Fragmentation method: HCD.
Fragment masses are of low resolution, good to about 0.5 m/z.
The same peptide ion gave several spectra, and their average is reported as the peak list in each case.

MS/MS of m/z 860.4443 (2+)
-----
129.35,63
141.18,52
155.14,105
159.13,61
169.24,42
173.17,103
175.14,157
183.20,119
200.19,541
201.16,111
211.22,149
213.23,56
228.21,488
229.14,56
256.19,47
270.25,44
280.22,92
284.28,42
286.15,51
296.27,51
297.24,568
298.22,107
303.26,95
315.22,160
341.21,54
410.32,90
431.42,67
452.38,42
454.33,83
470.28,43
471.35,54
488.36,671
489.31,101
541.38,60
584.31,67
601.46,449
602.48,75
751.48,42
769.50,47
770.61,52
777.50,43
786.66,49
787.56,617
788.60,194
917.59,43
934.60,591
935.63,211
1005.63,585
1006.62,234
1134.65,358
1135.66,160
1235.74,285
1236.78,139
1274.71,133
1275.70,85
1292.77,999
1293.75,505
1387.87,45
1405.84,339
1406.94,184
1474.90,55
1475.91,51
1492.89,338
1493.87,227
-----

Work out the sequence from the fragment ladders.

The precursor at m/z 860.4443, charge 2+, has a neutral mass of 1718.874 Da.

The y-ion series, read from the C-terminus, with a start of 19.018 (water plus a proton):
y1 175.14: +156.12 = R
y2 303.26: +128.12 = K/Q
y3 431.42: +128.16 = K/Q
y4 488.36: +56.94 = G
y5 601.46: +113.10 = L/I
y6 787.56: +186.10 = W
y7 934.60: +147.04 = F
y8 1005.63: +71.03 = A
y9 1134.65: +129.02 = E
y10 1235.74: +101.09 = T
y11 1292.77: +57.03 = G
y12 1405.84: +113.07 = L/I
y13 1492.89: +87.05 = S
What is left from the last y ion to MH+: 226.99 = possibly A + R, or K/Q + V, or L/I + N

b series (read from the N-terminus; start 1.007, a proton):
b2 228.21: +227.20 = possibly A + R, or K/Q + V, or L/I + N
b3 315.22: +87.01 = S
b? 786.66: +471.44 = a gap that this step does not resolve

Combined: <gap 227.20>SLGTEAFWLG(K/Q)(K/Q)R. These steps give only the mass of each gap. Leu and Ile weigh the same, so both are written L.

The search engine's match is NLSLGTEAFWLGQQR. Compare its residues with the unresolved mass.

- NL: calculated 227.127, observed 227.20
Calculated mass 1718.874 Da; observed 1718.874 Da.

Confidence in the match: 99%
Peak labels:
m/z 159.13: W immonium
m/z 175.14: y1
m/z 200.19: a2
m/z 211.22: b2-NH3
m/z 228.21: b2
m/z 286.15: y2-NH3
m/z 297.24: b3-H2O
m/z 303.26: y2
m/z 315.22: b3
m/z 410.32: b4-H2O
m/z 431.42: y3
m/z 470.28: y4-H2O
m/z 471.35: y4-NH3
m/z 488.36: y4
m/z 489.31: y4 isotope
m/z 601.46: y5
m/z 602.48: y5 isotope
m/z 770.61: y6-NH3
m/z 786.66: b8
m/z 787.56: y6
m/z 788.60: y6 isotope
m/z 917.59: y7-NH3
m/z 934.60: y7
m/z 935.63: y7 isotope
m/z 1005.63: y8
m/z 1006.62: y8 isotope
m/z 1134.65: y9
m/z 1135.66: y9 isotope
m/z 1235.74: y10
m/z 1236.78: y10 isotope
m/z 1274.71: y11-H2O
m/z 1292.77: y11
m/z 1293.75: y11 isotope
m/z 1387.87: y12-H2O
m/z 1405.84: y12
m/z 1406.94: y12 isotope
m/z 1474.90: y13-H2O
m/z 1492.89: y13
m/z 1493.87: y13 isotope